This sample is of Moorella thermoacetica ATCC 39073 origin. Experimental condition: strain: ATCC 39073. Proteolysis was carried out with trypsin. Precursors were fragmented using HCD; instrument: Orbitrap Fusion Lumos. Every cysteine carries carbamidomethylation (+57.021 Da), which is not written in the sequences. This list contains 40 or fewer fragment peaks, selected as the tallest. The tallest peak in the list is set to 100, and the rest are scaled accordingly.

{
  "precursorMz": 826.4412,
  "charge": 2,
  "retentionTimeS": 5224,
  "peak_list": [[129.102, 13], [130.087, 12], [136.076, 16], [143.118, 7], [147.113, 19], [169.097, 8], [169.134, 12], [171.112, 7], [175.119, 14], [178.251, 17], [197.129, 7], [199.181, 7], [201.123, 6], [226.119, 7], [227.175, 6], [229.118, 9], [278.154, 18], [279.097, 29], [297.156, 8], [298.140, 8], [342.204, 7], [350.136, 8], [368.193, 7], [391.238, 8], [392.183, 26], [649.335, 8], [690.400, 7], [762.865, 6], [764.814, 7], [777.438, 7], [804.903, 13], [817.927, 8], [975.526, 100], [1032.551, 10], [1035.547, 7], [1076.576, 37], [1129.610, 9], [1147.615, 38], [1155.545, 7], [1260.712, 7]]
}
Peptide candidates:
1. YDLLATPTSPTVAFR | very high, 99%
PTMs: none
Molecular formula: C76H118N18O23
Calculated monoisotopic mass: 1650.8617 Da
Neutral mass: 1650.868 Da
Annotated peaks:
175.12,y1
690.40,y6
777.44,y7
975.53,y9
1076.58,y10
1147.62,y11
1260.71,y12
279.10,b2
392.18,b3
1129.61,y11-H2O
817.93,precursor-NH3++
143.12,int. VA-CO
171.11,int. VA
199.18,int. LL-CO
201.12,int. TV
227.18,int. LL
229.12,int. DL
342.20,int. DLL
136.08,Imm-Y